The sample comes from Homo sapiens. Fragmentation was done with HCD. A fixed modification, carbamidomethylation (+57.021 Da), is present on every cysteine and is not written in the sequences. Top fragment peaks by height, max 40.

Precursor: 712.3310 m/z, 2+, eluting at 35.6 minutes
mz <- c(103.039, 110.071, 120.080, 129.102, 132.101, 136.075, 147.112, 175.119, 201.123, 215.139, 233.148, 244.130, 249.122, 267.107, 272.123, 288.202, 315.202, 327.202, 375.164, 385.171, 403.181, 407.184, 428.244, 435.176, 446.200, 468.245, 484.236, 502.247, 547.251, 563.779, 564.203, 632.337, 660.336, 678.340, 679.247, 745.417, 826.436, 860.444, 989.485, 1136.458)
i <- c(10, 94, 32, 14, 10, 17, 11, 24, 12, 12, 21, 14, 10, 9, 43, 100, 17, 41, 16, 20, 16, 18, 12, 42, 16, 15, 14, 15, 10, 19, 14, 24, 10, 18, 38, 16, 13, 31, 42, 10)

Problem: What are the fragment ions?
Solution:
| m/z | ion |
|---|---|
| 110.071 | imm(H) |
| 175.119 | y1 |
| 215.139 | int IT |
| 267.107 | int HE |
| 288.202 | y2 |
| 407.184 | a3 |
| 435.176 | b3 |
| 563.779 | y9 2+ |
| 632.337 | y5 |
| 679.247 | b5 |
| 745.417 | y6 |
| 860.444 | y7 |
| 989.485 | y8 |
| 1136.458 | b9 |

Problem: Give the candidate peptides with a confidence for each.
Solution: {"(-17.03)-QWHEDITQDLR": "99%"}

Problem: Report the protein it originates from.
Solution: Histone acetyltransferase p300 (EP300, Q09472), residues 570 to 580.

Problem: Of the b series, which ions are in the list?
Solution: b3, b5 and b9.